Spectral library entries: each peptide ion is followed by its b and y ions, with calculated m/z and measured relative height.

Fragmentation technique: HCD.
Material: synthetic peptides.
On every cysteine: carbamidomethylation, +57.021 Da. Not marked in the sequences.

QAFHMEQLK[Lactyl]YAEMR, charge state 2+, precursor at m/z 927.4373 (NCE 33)
175.119 (Intensität 9999) [y1] / 306.159 (Intensität 3432) [y2] /
506.239 (Intensität 1528) [y4] / 620.306 (Intensität 1553) [y9^2+] /
669.302 (Intensität 1904) [y5] / 863.408 (Intensität 3491) [y13^2+] /
869.419 (Intensität 2420) [y6] / 982.503 (Intensität 1450) [y7] /
1110.561 (Intensität 1196) [y8] / 1185.572 (Intensität 2358) [b9] /
1239.604 (Intensität 2459) [y9]

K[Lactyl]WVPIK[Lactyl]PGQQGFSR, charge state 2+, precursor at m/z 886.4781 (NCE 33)
175.119 (Intensität 1083) [y1] / 387.203 (Intensität 3581) [b2] /
486.271 (Intensität 1883) [b3] / 538.778 (Intensität 441) [y9^2+] /
643.846 (Intensität 280) [y11^2+] / 876.432 (Intensität 4877) [y8] /
1076.548 (Intensität 1351) [y9] / 1189.632 (Intensität 347) [y10] /
1286.685 (Intensität 9999) [y11] / 1385.754 (Intensität 1120) [y12]

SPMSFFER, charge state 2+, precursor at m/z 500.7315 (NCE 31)
175.119 (Intensität 6450) [y1] / 185.092 (Intensität 3715) [b2] /
304.162 (Intensität 845) [y2] / 316.133 (Intensität 1249) [b3] /
403.165 (Intensität 271) [b4] / 451.230 (Intensität 1229) [y3] /
457.215 (Intensität 2971) [y7^2+] / 550.233 (Intensität 23) [b5] /
598.298 (Intensität 2346) [y4] / 685.330 (Intensität 9999) [y5] /
816.371 (Intensität 8666) [y6] / 913.424 (Intensität 685) [y7]

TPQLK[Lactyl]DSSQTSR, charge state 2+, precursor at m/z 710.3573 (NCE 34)
175.119 (Intensität 3183) [y1] / 199.108 (Intensität 1813) [b2] /
262.151 (Intensität 729) [y2] / 327.166 (Intensität 2096) [b3] /
363.199 (Intensität 993) [y3] / 440.250 (Intensität 1224) [b4] /
491.257 (Intensität 533) [y4] / 578.289 (Intensität 1562) [y5] /
611.307 (Intensität 293) [y10^2+] / 640.366 (Intensität 629) [b5] /
659.833 (Intensität 4865) [y11^2+] / 665.321 (Intensität 6401) [y6] /
780.348 (Intensität 8900) [y7] / 980.464 (Intensität 9999) [y8] /
1093.548 (Intensität 9052) [y9] / 1221.607 (Intensität 3620) [y10] /
1318.660 (Intensität 377) [y11]

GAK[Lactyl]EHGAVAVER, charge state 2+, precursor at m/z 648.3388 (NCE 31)
129.066 (Intensität 795) [b2] / 175.119 (Intensität 5253) [y1] /
304.162 (Intensität 1252) [y2] / 329.182 (Intensität 7685) [b3] /
351.201 (Intensität 329) [y7^2+] / 362.175 (Intensität 139) [b7^2+] /
403.230 (Intensität 868) [y3] / 411.709 (Intensität 60) [b8^2+] /
419.730 (Intensität 5424) [y8^2+] / 458.225 (Intensität 1203) [b4] /
474.267 (Intensität 2868) [y4] / 484.251 (Intensität 1970) [y9^2+] /
496.762 (Intensität 54) [b10^2+] / 573.336 (Intensität 1766) [y5] /
584.309 (Intensität 5898) [y10^2+] / 595.283 (Intensität 3410) [b5] /
619.828 (Intensität 1050) [y11^2+] / 644.373 (Intensität 2462) [y6] /
652.305 (Intensität 666) [b6] / 701.394 (Intensität 9999) [y7] /
723.342 (Intensität 1249) [b7] / 822.410 (Intensität 1241) [b8] /
838.453 (Intensität 7133) [y8] / 893.448 (Intensität 926) [b9] /
967.496 (Intensität 4194) [y9] / 992.516 (Intensität 507) [b10] /
1121.559 (Intensität 687) [b11] / 1167.612 (Intensität 324) [y10]

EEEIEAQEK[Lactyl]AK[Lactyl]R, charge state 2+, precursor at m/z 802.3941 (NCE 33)
175.119 (Intensität 2624) [y1] / 259.092 (Intensität 2763) [b2] /
375.235 (Intensität 1139) [y2] / 388.135 (Intensität 3672) [b3] /
446.272 (Intensität 2400) [y3] / 487.767 (Intensität 188) [y7^2+] /
501.219 (Intensität 605) [b4] / 630.262 (Intensität 249) [b5] /
646.388 (Intensität 2805) [y4] / 775.431 (Intensität 4008) [y5] /
903.489 (Intensität 5356) [y6] / 958.400 (Intensität 154) [b8] /
974.527 (Intensität 8754) [y7] / 1103.569 (Intensität 9999) [y8] /
1216.653 (Intensität 3115) [y9] / 1345.696 (Intensität 1244) [y10]

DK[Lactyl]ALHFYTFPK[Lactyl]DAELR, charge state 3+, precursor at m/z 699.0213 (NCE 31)
175.119 (Intensität 2496) [y1] / 288.203 (Intensität 1933) [y2] /
316.150 (Intensität 4355) [b2] / 319.169 (Intensität 48) [b5^2+] /
387.187 (Intensität 1318) [b3] / 392.703 (Intensität 639) [b6^2+] /
417.246 (Intensität 483) [y3] / 450.743 (Intensität 8256) [y7^2+] /
474.235 (Intensität 540) [b7^2+] / 488.283 (Intensität 2232) [y4] /
500.271 (Intensität 299) [b4] / 524.277 (Intensität 778) [y8^2+] /
603.310 (Intensität 2961) [y5] / 637.330 (Intensität 1830) [b5] /
784.399 (Intensität 981) [b6] / 798.396 (Intensität 214) [y12^2+] /
803.426 (Intensität 1142) [y6] / 804.391 (Intensität 48) [b12^2+] /
839.909 (Intensität 80) [b13^2+] / 854.938 (Intensität 95) [y13^2+] /
900.479 (Intensität 9999) [y7] / 947.462 (Intensität 1006) [b7] /
1047.547 (Intensität 1005) [y8] / 1048.510 (Intensität 1916) [b8] /
1148.595 (Intensität 453) [y9] / 1458.726 (Intensität 89) [y11]

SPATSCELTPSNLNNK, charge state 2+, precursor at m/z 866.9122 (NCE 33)
147.113 (Intensität 4357) [y1] / 185.092 (Intensität 4606) [b2] /
256.129 (Intensität 3413) [b3] / 357.177 (Intensität 9174) [b4] /
375.199 (Intensität 1885) [y3] / 444.209 (Intensität 1936) [b5] /
786.410 (Intensität 9999) [y7] / 846.366 (Intensität 1610) [b8] /
887.458 (Intensität 4277) [y8] / 1000.542 (Intensität 1623) [y9] /
1289.615 (Intensität 2502) [y11]

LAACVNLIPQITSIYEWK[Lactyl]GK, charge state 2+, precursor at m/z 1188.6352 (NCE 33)
147.113 (Intensität 163) [y1] / 185.128 (Intensität 939) [b2] /
204.134 (Intensität 420) [y2] / 256.166 (Intensität 736) [b3] /
404.250 (Intensität 1678) [y3] / 590.330 (Intensität 2246) [y4] /
719.372 (Intensität 1581) [y5] / 882.436 (Intensität 3178) [y6] /
995.520 (Intensität 668) [y7] / 1082.552 (Intensität 1193) [y8] /
1183.599 (Intensität 1367) [y9] / 1296.683 (Intensität 715) [y10] /
1424.742 (Intensität 225) [y11] / 1521.795 (Intensität 9999) [y12] /
1634.879 (Intensität 947) [y13] / 1747.963 (Intensität 159) [y14] /
1862.006 (Intensität 136) [y15]

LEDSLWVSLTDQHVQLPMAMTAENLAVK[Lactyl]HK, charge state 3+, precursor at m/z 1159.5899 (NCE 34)
147.113 (Intensität 1224) [y1] / 243.134 (Intensität 3952) [b2] /
284.172 (Intensität 3466) [y2] / 358.161 (Intensität 3191) [b3] /
445.193 (Intensität 4228) [b4] / 484.288 (Intensität 5175) [y3] /
558.277 (Intensität 1909) [b5] / 583.356 (Intensität 2107) [y4] /
654.393 (Intensität 2423) [y5] / 657.348 (Intensität 543) [y11^2+] /
744.356 (Intensität 1915) [b6] / 767.477 (Intensität 1424) [y6] /
806.913 (Intensität 417) [y14^2+] / 843.425 (Intensität 1904) [b7] /
863.455 (Intensität 515) [y15^2+] / 881.520 (Intensität 1709) [y7] /
981.502 (Intensität 434) [b17^2+] / 1010.563 (Intensität 1759) [y8] /
1045.548 (Intensität 740) [y18^2+] / 1081.600 (Intensität 1686) [y9] /
1182.648 (Intensität 2820) [y10] / 1217.615 (Intensität 815) [y21^2+] /
1313.688 (Intensität 1518) [y11] / 1317.673 (Intensität 1933) [y23^2+] /
1367.207 (Intensität 1415) [y24^2+] / 1384.725 (Intensität 1582) [y12] /
1460.246 (Intensität 1442) [y25^2+] / 1515.766 (Intensität 969) [y13] /
1612.819 (Intensität 9999) [y14] / 1623.801 (Intensität 597) [b14] /
1725.903 (Intensität 1800) [y15] / 1751.860 (Intensität 864) [b15] /
1853.961 (Intensität 1356) [y16] / 1953.030 (Intensität 706) [y17]

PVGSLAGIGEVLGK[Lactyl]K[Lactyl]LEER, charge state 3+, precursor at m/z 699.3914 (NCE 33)
175.119 (Intensität 1628) [y1] / 197.128 (Intensität 594) [b2] /
254.150 (Intensität 850) [b3] / 304.162 (Intensität 1380) [y2] /
341.182 (Intensität 599) [b4] / 373.706 (Intensität 235) [y5^2+] /
433.204 (Intensität 1942) [y3] / 454.266 (Intensität 381) [b5] /
473.764 (Intensität 683) [y6^2+] / 502.275 (Intensität 360) [y7^2+] /
525.303 (Intensität 862) [b6] / 546.288 (Intensität 2551) [y4] /
558.817 (Intensität 417) [y8^2+] / 582.325 (Intensität 1291) [b7] /
695.409 (Intensität 1315) [b8] / 746.404 (Intensität 3354) [y5] /
752.430 (Intensität 622) [b9] / 881.473 (Intensität 2946) [b10] /
946.520 (Intensität 1869) [y6] / 980.541 (Intensität 1697) [b11] /
1003.542 (Intensität 9999) [y7] / 1093.625 (Intensität 297) [b12] /
1116.626 (Intensität 3567) [y8] / 1150.647 (Intensität 179) [b13] /
1215.694 (Intensität 551) [y9] / 1344.737 (Intensität 212) [y10] /
1350.763 (Intensität 284) [b14] / 1401.758 (Intensität 337) [y11]